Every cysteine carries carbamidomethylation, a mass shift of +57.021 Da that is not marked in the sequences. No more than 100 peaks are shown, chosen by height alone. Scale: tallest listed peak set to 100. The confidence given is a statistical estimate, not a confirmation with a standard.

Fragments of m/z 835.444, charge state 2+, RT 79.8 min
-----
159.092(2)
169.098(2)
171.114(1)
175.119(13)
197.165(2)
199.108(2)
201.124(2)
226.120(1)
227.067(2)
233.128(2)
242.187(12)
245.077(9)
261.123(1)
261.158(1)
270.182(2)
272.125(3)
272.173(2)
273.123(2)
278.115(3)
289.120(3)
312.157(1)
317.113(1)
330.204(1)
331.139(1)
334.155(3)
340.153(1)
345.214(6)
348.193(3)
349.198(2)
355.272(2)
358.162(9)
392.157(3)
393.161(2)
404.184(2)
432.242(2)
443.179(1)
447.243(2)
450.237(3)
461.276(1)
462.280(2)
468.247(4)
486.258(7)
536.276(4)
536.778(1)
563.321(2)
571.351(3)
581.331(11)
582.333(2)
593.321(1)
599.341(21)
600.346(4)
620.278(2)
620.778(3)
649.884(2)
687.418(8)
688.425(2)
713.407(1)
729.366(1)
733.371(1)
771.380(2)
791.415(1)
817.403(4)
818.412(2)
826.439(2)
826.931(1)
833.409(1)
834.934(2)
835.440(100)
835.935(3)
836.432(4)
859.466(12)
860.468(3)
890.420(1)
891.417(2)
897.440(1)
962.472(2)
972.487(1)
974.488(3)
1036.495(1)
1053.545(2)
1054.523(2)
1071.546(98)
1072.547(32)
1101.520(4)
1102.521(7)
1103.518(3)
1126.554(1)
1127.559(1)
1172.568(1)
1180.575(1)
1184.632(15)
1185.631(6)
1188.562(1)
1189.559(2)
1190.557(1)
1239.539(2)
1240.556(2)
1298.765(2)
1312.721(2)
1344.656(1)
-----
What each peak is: 171.114 = internal LG, 175.119 = y1, 227.067 = b2-H2O, 242.187 = internal LK, 245.077 = b2, 340.153 = b3-H2O, 355.272 = internal LKI, 358.162 = b3, 468.247 = b4-H2O, 486.258 = b4, 536.276 = y10^2, 536.778 = y10^2+i, 581.331 = b5-H2O, 582.333 = b5-H2O+i, 599.341 = b5, 600.346 = b5+i, 687.418 = y6, 688.425 = y6+i, 713.407 = y13^2, 826.439 = p-H2O^2, 835.440 = p^2, 835.935 = p^2+i, 836.432 = p^2+2i, 859.466 = y8, 860.468 = y8+i, 974.488 = y9, 1053.545 = y10-H2O, 1054.523 = y10-NH3, 1071.546 = y10, 1072.547 = y10+i, 1184.632 = y11, 1185.631 = y11+i, 1312.721 = y12
Match: EDLKIPDGDLGTQLR
Confidence: 0.99
Modifications: none | Theoretical neutral mass: 1668.8683 Da | Bond coverage: 8 of 14 | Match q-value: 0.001 | Precursor neutral mass: 1668.873 Da

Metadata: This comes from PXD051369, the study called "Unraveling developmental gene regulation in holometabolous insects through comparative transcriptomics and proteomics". Organism: Bombyx mori. Recorded for this sample: material: whole animal; time: pupa, day 3 post-pupation; stage: pupa. Proteolysis: trypsin. Fragment spectra were generated by HCD and measured on Orbitrap Exploris 480.